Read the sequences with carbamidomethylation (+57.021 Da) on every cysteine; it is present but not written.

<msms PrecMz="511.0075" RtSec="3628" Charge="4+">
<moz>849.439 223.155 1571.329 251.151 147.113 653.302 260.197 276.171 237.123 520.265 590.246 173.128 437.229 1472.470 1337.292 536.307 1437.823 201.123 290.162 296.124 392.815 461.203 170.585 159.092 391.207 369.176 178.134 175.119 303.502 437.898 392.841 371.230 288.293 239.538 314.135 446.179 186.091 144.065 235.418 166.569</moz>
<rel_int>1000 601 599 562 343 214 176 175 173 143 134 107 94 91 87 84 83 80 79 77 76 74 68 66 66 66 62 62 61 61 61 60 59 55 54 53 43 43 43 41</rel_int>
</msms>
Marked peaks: 849.439 y7; 223.155 a2; 251.151 b2; 147.113 y1; 653.302 b5; 260.197 y2; 276.171 int. FK; 520.265 b4-H2O; 590.246 int. PSEFE; 437.229 b3; 536.307 y4; 296.124 int. PSE-H2O; 461.203 int. PSEF; 159.092 immonium W; 371.230 y3-H2O; 314.135 int. PSE
Matches: {"HIWTDTYFKPSEFEIK": "highly likely, 90%"}
Modified residues: none
Mass error: +0.8 ppm
Cleavages seen: 7 of 15
From protein: Dolichyl-diphosphooligosaccharide--protein glycosyltransferase subunit 2 (G4LWX4)
Organism: Schistosoma mansoni

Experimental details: Sample organism: Schistosoma mansoni. Sample conditions: material: esophageal fragment; time: adult, 45 days after mouse infection. enzyme=trypsin.